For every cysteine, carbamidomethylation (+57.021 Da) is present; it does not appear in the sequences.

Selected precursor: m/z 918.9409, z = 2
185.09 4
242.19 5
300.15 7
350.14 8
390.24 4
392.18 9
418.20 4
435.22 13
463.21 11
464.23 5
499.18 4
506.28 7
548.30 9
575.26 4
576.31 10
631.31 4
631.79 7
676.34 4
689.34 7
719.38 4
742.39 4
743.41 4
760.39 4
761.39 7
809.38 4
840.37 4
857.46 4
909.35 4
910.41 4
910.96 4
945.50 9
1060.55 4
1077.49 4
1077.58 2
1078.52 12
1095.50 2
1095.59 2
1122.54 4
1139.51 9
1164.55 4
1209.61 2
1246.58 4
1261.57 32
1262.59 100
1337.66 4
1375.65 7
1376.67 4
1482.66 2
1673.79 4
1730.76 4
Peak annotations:
ion	m/z
y9	1077.49
y11 +PS	1261.57
b4	463.21
b5 +L	576.31
b7 +PS	760.39
b8 +P	857.46
b11-NH3	1246.58
precursor-NH3++	910.41
Sequence: LADYLPSPYENEQAAR [90%]
Modifications: none; Chemical formula: C81H121N21O28; Calculated mass: 1835.8690 Da; Precursor error: -0.9 ppm; Explained intensity: 19%; Bond coverage: 4 of 15; Order not shown by the fragments: L1-Y4, P6-S7, Y9-R16

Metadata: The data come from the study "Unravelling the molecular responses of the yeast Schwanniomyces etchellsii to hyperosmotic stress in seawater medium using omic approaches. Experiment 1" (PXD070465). Sample conditions: organism: Schwanniomyces etchellsii; strain: CECT 11406; material: yeast cells. Peptides were produced with trypsin as the protease. Tandem mass spectra were obtained on TripleTOF 6600+.